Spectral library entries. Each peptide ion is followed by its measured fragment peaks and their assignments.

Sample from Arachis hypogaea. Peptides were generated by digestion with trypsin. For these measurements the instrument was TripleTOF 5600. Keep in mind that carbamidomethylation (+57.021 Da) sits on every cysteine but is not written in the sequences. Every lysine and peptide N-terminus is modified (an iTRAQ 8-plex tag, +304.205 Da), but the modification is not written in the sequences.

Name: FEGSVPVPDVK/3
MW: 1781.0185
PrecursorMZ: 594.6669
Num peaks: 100
110.0737 81
129.1024 96
136.0769 96
139.0885 112
141.0988 177
143.1004 208
145.1011 172
145.1101 183
147.1090 169
149.1164 127
159.0946 238
161.1068 91
163.1086 183
169.1338 518
175.1207 347
180.1159 86
185.0939 269
197.1280 116
201.1151 86
201.1831 691
203.1849 208
205.1927 230
213.0867 594
215.1221 86
219.1933 517
221.1955 141
287.1338 111
304.2197 75
305.2115 310 intact tag
312.1608 91 internal VPD
320.1220 172
323.2179 86
334.1682 73
354.1859 85
362.2228 86
362.2392 101
363.1885 73
424.2861 167 a(1)
450.3117 81
451.2680 77
451.3141 765 y(1)
451.3392 150
452.2693 450
452.2901 350 b(1)
507.2020 70
522.3451 71
544.2810 88
549.3760 87
550.3723 490
550.3970 306 y(2)
553.3290 82 a(2)
564.3072 132
564.3311 137 y(8)-NH3²⁺
564.4066 87
581.3115 152
581.3331 243 b(2)
624.3297 350
638.3281 224
638.3555 172 b(3)
651.8367 70
652.3400 81
665.3812 106
665.4043 229 y(3)
665.4319 163
679.3379 102
697.3578 112
697.3807 260 a(4)
697.4178 86
707.3605 999 b(4)-H2O
707.3859 301
724.3716 107
725.3708 824 b(4)
725.4014 313
743.3779 73
744.4461 70 y(4)-H2O
761.4816 82
762.4411 268
762.4628 360
762.4671 638 y(4)
762.5016 154
771.3834 136
778.4207 111
778.4495 76
796.4539 310 a(5)
806.4334 386 b(5)-H2O
824.4125 329
824.4445 513 b(5)
824.4898 72
825.4741 86
883.4196 445
883.4664 147
958.5958 91 y(6)
969.4586 91
1009.4804 78
1021.5539 70
1025.5321 106
1027.5095 83
1043.5524 106
1045.5105 98
1187.6267 902
Confidence: secure

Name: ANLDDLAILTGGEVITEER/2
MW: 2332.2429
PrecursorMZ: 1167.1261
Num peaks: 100
141.0925 56
143.0984 58
145.1010 107
160.0891 57
163.1056 66
175.1178 176 y(1)
201.1855 42
201.1915 42
203.1846 91
219.1906 101
232.1401 52
255.0901 49
304.1616 142 y(2)
304.2209 33
305.2103 85 intact tag
323.2166 41
376.2395 86
376.2450 86
376.2505 110 b(1)
376.2559 50
381.1561 35
398.1692 60
405.2659 35
415.1806 35 y(3)-H2O
418.2869 82
427.2097 41
431.2377 35
433.1863 41
447.2202 35
451.3002 101
451.3332 34
490.2884 158 b(2)
496.2035 34
529.2365 35
534.2606 58 y(4)
548.3686 52
575.3808 58 a(3)
580.3607 56
603.3485 34
603.3624 50
603.3693 41 b(3)
603.3997 88
616.3101 50
624.3865 35
630.3054 52 y(5)-NH3
647.3217 54 y(5)
651.3893 50
718.3729 75
718.3804 41
718.3880 118
718.3956 109
718.4031 109 b(4)
718.4107 109
718.4221 49
746.4210 50 y(6)
746.4288 50
807.3953 58
816.3861 85 b(5)-NH3
833.4142 202
833.4421 229 b(5)
932.4736 41 y(8)
946.5012 201
946.5169 42 b(6)
946.5299 41
978.5842 45
989.4942 134 y(9)
989.5031 50
999.5385 62 b(7)-H2O
1017.5167 98
1017.5334 50
1017.5424 50
1017.5514 171 b(7)
1017.5649 137
1017.5867 83
1055.0178 66
1090.5059 127
1090.5311 58 y(10)
1090.5474 191
1090.5637 41
1112.4938 82
1130.6484 167 b(8)
1131.6174 108
1163.4648 85
1203.6519 75 y(11)
1204.6272 140
1243.7183 189 b(9)
1316.6957 109 y(12)
1316.7518 124
1317.6797 57 y(12) isotope
1318.7010 50 y(12) 2nd isotope
1327.7518 41 b(10)-NH3
1362.7103 91
1387.7622 200 y(13)
1387.7910 85
1431.7465 68
1482.8490 37 y(14)-H2O
1491.8193 41
2315.2097 115
2315.2480 107
2333.3154 999
Confidence: secure

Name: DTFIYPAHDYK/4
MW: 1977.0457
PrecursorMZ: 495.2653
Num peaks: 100
103.0543 63
110.0719 545 imm H
130.0644 70
132.0808 105
136.0756 999 imm Y
141.1012 68
143.1023 166
145.0988 89
145.1092 100
147.1091 119
159.0910 538
161.1120 54
163.1117 53
181.1077 72 internal AH-CO
187.0874 43
188.1524 43
201.1822 538
203.1839 120
205.1898 79
209.1043 119 internal AH
215.1241 87
219.0864 54
219.1950 281
221.1303 110
221.1939 100
223.2011 45
233.1338 92
235.0823 49
249.1596 87
253.0956 173 internal HD
261.1261 71 internal YP
305.2078 292 intact tag
306.1623 43
314.1457 32
322.1548 32
322.2324 62
324.1261 83 internal AHD
325.1512 32
334.1167 36
352.1341 41
398.1487 59
416.1604 36 internal HDY
419.2307 34
420.2365 761 b(1)
421.1870 108 internal PAHD
433.2402 34
434.2646 141
451.3163 531 y(1)
452.2599 37
475.2783 36
477.2562 144
477.2795 47
493.2904 181 a(2)
503.2576 196
503.2732 368 b(2)-H2O
503.2889 110
520.2840 47 y(10)³⁺
521.2700 211 internal FIYP
521.2896 655 b(2)
562.2610 44
584.2523 38
596.3163 36
614.3421 33
614.3753 451 y(2)
614.4009 127
622.3422 54
624.3304 42
640.3582 102 a(3)
640.3776 68
650.3447 61 b(3)-H2O
656.3482 147
656.3768 34
666.3254 38
666.3434 38
667.3371 34
668.3211 79
668.3483 192 b(3)
668.3651 106
668.3895 54
684.3438 117
684.3636 94
729.3957 223 y(3)
729.4367 56
730.3404 53
781.4365 63 b(4)
800.4537 41
842.4181 43
866.4413 32
866.4611 367 y(4)
866.4838 49
870.4115 74
876.4475 32
937.4812 44
937.4882 59 y(5)
937.5223 46
937.5323 44
947.4704 56
1034.5280 32
1034.5503 179 y(6)
1197.6191 95 y(7)
Confidence: secure

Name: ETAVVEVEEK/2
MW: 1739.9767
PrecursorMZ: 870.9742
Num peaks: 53
141.0982 61
143.1035 246
145.1051 158
159.0976 61
161.1122 61
163.1027 72
186.0833 61
201.1815 299
203.1848 101
219.1980 246
305.2050 72
400.1686 43
420.2406 71
434.2567 247 b(1)
441.2170 43
442.1841 57
451.3041 116
451.3281 71 y(1)
460.2568 89 y(5)-H2O²⁺
473.2152 61
491.2812 65
505.2401 62
535.2990 76 b(2)
562.3548 65 y(2)-H2O
580.3604 148 y(2)
606.3400 147 b(3)
705.3928 234 b(4)
705.4465 66
709.3979 86 y(3)
804.4797 250 b(5)
919.4821 47 y(5)-H2O
930.4341 71
932.4983 61
933.5079 158 b(6)
933.5662 57
937.5220 149 y(5)
947.4497 47
1032.5583 115 b(7)
1036.5771 133 y(6)
1161.6537 61 b(8)
1219.6981 79
1234.6284 57
1275.7438 43
1289.6775 76 y(9)-H2O
1307.7257 127 y(9)
1361.7379 61
1418.7561 57
1435.7303 61
1436.7740 168
1437.7231 86
1437.8275 109
1722.9574 180
1740.9314 999
Confidence: secure

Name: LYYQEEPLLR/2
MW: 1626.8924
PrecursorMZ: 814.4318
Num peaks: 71
136.0770 23 imm Y
141.0948 17
143.1044 26
145.1007 18
145.1112 12
147.1072 12
147.1167 12
159.0966 14
175.1195 42 y(1)
201.1854 61
203.1847 16
211.1483 21
219.1949 33
221.1989 12
223.2015 13
259.0965 32
271.1806 13 y(2)-NH3
304.2297 15
305.2100 27 intact tag
390.2964 16 a(1)
404.2818 14
418.2964 133 b(1)
451.3265 32
481.3168 21 y(4)-NH3
482.3071 14
498.3382 98 y(4)
499.3582 13
508.2900 12
533.3237 16
553.3649 19 a(2)
581.3528 52 b(2)
627.3715 19 y(5)
647.3679 10
694.3912 12
722.3827 14
744.4323 13 b(3)
745.4152 11
756.4022 12
756.4208 14 y(6)
809.4058 13
867.4596 12 y(7)-NH3
884.4688 25 y(7)
1001.5135 17 b(5)
1047.5054 11
1047.5358 75 y(8)
1047.5812 22
1130.5546 20 b(6)
1130.5845 24
1177.6207 11
1210.5579 51
1210.5964 42 y(9)
1210.6323 68
1210.6611 15
1211.6100 106
1323.6536 76
1323.6801 119 b(8)-NH3
1323.7084 97
1323.7340 69
1323.7772 12
1407.6910 10
1408.6597 14
1409.7292 32
1479.8160 10
1481.7859 36
1482.8212 12
1484.7972 10
1485.7491 12
1486.8563 17
1609.8920 20
1622.8151 10
1627.8896 999 prec
Confidence: secure

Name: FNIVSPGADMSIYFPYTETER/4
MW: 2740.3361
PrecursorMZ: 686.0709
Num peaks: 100
136.0745 794 imm Y
143.1009 195
145.1036 307
147.1102 170
155.0805 136
175.1184 294 y(1)
201.1810 304
219.1907 169
226.1178 195 internal PGA
227.0981 135
233.1260 195
259.0930 206
265.1117 124
295.1380 193
304.1602 96 y(2)
305.2115 245 intact tag
314.1503 217
323.2169 109
341.1430 461 internal PGAD
341.1553 134
344.1566 144
370.1649 102
393.1389 205
404.2733 294
405.2055 196 y(3)
420.2303 136
428.1738 170
449.1981 95
451.3095 304
452.2608 146
452.2810 364 b(1)
478.1937 107
491.2016 241
509.2598 99
517.3604 293
521.2791 278 internal IYFP
523.2462 85
534.2488 197 y(4)
538.3271 146 a(2)
541.1948 97
559.2178 140 internal PGADMS
564.3947 152
565.3103 136
566.3073 999
566.3354 603 b(2)
568.3310 99
574.2491 109
609.3157 102
616.4193 183
619.2427 193
626.2983 99
635.2771 97
635.2967 291 y(5)
643.3004 96
651.2813 96
651.3863 121
651.4179 158 a(3)
654.2931 114
671.3711 87
679.4050 802 b(3)
689.3870 91
703.2929 91
713.3574 99
733.4271 301
735.3817 95
767.4186 100
778.4396 165
778.4774 133 b(4)
780.3400 115 y(6)-H2O
786.3926 96
798.3418 193 y(6)
798.3859 121
818.4545 88
837.4696 146
844.4083 102
847.4883 119 b(5)-H2O
848.4598 131 b(5)-NH3
862.4432 87
865.4777 268
865.5394 108
878.3952 146 y(7)-NH3
884.4362 125
885.4574 108
895.3932 402
895.4125 657 y(7)
895.4349 280
897.3984 90
959.4584 192
997.5309 126
1030.5309 87
1042.4868 254 y(8)
1042.5195 109
1205.5067 156
1205.5540 109 y(9)
1205.6422 97 b(9)
1206.5869 101
1319.6373 114 b(10)-NH3
1405.6411 103 y(11)
1405.7379 133 b(11)-H2O
1547.7711 111
Confidence: secure